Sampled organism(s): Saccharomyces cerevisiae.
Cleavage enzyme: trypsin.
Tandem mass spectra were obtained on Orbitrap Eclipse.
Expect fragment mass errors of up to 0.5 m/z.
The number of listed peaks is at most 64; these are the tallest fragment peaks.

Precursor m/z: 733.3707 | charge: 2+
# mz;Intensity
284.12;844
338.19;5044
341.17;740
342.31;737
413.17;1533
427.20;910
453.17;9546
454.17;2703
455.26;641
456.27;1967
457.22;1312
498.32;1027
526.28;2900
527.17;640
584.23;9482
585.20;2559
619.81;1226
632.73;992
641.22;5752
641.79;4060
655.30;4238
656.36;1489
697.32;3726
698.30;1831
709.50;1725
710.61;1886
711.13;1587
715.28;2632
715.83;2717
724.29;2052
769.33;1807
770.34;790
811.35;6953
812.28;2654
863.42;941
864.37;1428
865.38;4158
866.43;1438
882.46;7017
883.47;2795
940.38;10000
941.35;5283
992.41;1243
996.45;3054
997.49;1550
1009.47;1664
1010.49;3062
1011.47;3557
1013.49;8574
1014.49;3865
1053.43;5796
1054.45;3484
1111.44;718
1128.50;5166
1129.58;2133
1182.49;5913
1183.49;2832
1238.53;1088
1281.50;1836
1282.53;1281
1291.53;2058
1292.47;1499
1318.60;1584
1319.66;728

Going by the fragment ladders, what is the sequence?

Precursor: m/z 733.3707; charge: 2+; neutral mass: 1464.727 Da.

y ions, from the C-terminus, starting at water plus a proton (19.018):
y2 338.19: +319.17 = a gap (could be R + Y, in either order)
y3 453.17: +114.98 = D
y4 584.23: +131.06 = M
y5 697.32: +113.09 = L/I
y6 811.35: +114.03 = N
y7 940.38: +129.03 = E
y8 1053.43: +113.05 = L/I
y9 1182.49: +129.06 = E
y10 1281.50: +99.01 = V
Last y -> MH+ (whole peptide): 184.23 = a gap (could be A + L/I, or P + S, in either order)

b-ion ladder, read starting at the N-terminus, from a single proton (1.007):
b? 284.12: +283.11 = a gap (could be P + W, in either order)
b? 413.17: +129.05 = E
b? 526.28: +113.11 = L/I
b? 655.30: +129.02 = E
b? 769.33: +114.03 = N
b? 882.46: +113.13 = L/I
b? 1013.49: +131.03 = M
b? 1128.50: +115.01 = D
b? 1291.53: +163.03 = Y
Spacing between the final b ion and MH+ minus water: 156.19 = R

Result: <184.23>VELENLMDYR, incomplete where a mass is shown. I and L are not distinguished.

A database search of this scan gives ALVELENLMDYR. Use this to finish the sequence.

- AL: calculated 184.121, observed 184.23
The peptide's calculated mass is 1464.728 Da.

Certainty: 0.99
Peak identities: y7 940.38; y3 453.17; y4 584.23; b9 1013.49; b8 882.46; y6 811.35; y9 1182.49; y8 1053.43; y10^2+ 641.22; y7 iso1 941.35; b10 1128.50; y2 338.19; b6 655.30; b9 iso1 1014.49; y5 697.32; y8 iso1 1054.45; b9-17 996.45; b5 526.28; y9 iso1 1183.49; b8 iso1 883.47; y3 iso1 454.17; y6 iso1 812.28; y4 iso1 585.20; b10 iso1 1129.58; b11 1291.53; precursor-18^2+ 724.29; y10 1281.50; y5 iso1 698.30; b7 769.33; b9-17 iso1 997.49; b4 413.17; b11 iso1 1292.47; b6 iso1 656.36; b8-18 864.37; y10 iso1 1282.53; a5 498.32; b3 284.12; b7 iso1 770.34; b10-17 1111.44